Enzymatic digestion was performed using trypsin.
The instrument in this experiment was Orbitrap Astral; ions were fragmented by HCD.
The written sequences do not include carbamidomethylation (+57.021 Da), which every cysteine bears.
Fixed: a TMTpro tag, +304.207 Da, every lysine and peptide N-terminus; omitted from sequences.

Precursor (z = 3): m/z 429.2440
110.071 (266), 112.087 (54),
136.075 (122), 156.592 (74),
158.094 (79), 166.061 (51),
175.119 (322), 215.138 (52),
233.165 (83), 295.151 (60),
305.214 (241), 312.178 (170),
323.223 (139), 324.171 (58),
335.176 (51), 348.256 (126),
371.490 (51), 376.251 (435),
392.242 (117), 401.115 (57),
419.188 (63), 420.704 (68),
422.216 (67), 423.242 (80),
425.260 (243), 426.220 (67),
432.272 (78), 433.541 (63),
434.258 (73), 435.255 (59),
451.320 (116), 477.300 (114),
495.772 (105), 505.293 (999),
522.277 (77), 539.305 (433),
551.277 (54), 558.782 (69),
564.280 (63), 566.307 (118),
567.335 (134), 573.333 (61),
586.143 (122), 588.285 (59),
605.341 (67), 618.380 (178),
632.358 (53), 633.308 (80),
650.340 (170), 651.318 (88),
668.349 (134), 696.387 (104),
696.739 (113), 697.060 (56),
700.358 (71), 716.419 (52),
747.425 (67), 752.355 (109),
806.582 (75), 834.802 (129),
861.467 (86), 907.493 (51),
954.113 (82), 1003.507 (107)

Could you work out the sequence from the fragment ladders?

Precursor m/z = 429.2440, charge = 3+, neutral mass = 1284.710 Da.

In the y series, reading runs from the C-terminus and begins at water plus a proton (19.018):
y1 175.119: +156.101 = R
y2 312.178: +137.059 = H
y3 425.260: +113.082 = L/I
y4 539.305: +114.045 = N
y5 668.349: +129.044 = E
MH+ minus the last y ion: 617.37 = residues left unassigned

With a proton (1.007) as the starting point, the b ladder from the N-terminus reads:
b1 376.251: +375.244 = A with the terminal +304.21
b2 505.293: +129.042 = E
b3 618.380: +113.087 = L/I
b4 747.425: +129.045 = E
b5 861.467: +114.042 = N
From the last b ion up to MH+ less water: 406.24 = residues left unassigned

The peptide in the match is AEIENLHR, at 1284.711 Da by calculation. Telling L from I takes more than these masses.

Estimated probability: 0.99
Ion assignments: b2 = 505.29, b1 = 376.25, y4 = 539.31, y1 = 175.12, immonium H = 110.07, y3 = 425.26, whole tag = 305.21, b3 = 618.38, y2 = 312.18, y5-H2O = 650.34, y5 = 668.35, a1 = 348.26, a2 = 477.30, y5-NH3 = 651.32, b5 = 861.47, prec-H2O³⁺ = 423.24, y1-NH3 = 158.09, y4-NH3 = 522.28, y2²⁺ = 156.59, b4 = 747.43, y2-NH3 = 295.15, immonium R-NH3 = 112.09